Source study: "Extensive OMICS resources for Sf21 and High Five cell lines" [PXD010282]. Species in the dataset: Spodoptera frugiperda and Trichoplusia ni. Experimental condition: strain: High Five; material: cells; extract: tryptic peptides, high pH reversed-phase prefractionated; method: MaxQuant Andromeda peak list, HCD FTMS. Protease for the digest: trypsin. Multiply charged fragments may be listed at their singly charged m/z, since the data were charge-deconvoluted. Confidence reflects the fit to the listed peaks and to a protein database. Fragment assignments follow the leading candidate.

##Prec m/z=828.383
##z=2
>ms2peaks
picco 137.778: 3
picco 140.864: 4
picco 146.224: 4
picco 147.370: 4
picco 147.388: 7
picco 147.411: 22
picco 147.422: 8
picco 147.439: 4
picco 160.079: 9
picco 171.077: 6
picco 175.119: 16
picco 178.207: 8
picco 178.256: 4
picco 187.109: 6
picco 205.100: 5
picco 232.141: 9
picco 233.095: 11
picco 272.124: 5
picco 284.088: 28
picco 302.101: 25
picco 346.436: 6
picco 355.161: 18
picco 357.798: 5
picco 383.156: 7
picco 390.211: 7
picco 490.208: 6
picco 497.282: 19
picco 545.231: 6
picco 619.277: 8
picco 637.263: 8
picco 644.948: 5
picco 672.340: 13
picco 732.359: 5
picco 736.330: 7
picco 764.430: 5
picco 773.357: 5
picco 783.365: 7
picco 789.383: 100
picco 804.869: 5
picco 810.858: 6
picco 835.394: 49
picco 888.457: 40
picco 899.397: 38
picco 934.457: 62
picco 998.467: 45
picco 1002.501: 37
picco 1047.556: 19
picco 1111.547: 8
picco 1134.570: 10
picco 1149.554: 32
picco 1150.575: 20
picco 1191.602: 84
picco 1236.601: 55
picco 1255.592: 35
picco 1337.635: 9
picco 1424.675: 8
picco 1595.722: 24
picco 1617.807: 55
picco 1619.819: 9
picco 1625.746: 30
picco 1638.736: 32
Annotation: 175.119 y1 | 232.141 y2 | 637.263 y5 | 736.330 y6 | 899.397 y7 | 998.467 y8 | 1111.547 y9 | 1255.592 y11 | 302.101 b3 | 835.394 y7-CH4SO | 1047.556 y9-CH4SO | 1191.602 y11-CH4SO | 1337.635 y12-NH3 | 284.088 b3-H2O | 383.156 b4-H2O | 272.124 int GDV
Suggested sequence: EGDVGSIVYVM[+15.9949]EEGR
How sure: confident
Modifications: oxidation on M11 | Chemical formula: C69H110N18O27S | Explained intensity: 34% | Precursor neutral mass: 1654.751 Da